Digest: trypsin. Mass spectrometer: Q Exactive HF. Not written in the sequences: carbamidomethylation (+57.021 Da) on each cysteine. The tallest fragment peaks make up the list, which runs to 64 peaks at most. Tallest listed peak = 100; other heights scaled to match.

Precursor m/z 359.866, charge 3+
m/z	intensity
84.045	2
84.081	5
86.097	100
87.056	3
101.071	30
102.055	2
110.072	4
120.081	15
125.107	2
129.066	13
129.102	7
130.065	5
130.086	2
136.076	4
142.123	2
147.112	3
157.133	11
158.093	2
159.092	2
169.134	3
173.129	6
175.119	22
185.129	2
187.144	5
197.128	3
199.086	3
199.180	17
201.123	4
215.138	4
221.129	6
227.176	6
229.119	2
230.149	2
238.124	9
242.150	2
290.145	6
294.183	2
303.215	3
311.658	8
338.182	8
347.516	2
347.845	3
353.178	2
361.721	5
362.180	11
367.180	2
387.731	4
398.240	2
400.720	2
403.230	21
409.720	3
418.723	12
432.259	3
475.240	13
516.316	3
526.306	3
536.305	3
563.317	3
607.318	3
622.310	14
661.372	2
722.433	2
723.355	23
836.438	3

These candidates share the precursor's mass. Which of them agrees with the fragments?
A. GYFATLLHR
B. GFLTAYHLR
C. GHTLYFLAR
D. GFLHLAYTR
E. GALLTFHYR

E, that is, GALLTFHYR. b and y ion matches: 1 for A, 1 for B, 1 for C, 1 for D and 12 for E.

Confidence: very high, 99%
Ions assigned:
86.097,imm(L/I)
101.071,a2
110.072,imm(H)
120.081,imm(F)
129.066,b2
136.076,imm(Y)
157.133,int. AL-CO
158.093,y1-NH3
175.119,y1
185.129,int. AL
187.144,int. LT-CO
197.128,int. LT-H2O
199.180,int. LL-CO
215.138,int. LT
227.176,int. LL
238.124,y3^2
242.150,b3
311.658,y4^2
338.182,y2
353.178,y5-H2O^2
362.180,y5^2
409.720,y6-H2O^2
418.723,y6^2
475.240,y3
622.310,y4
723.355,y5
836.438,y6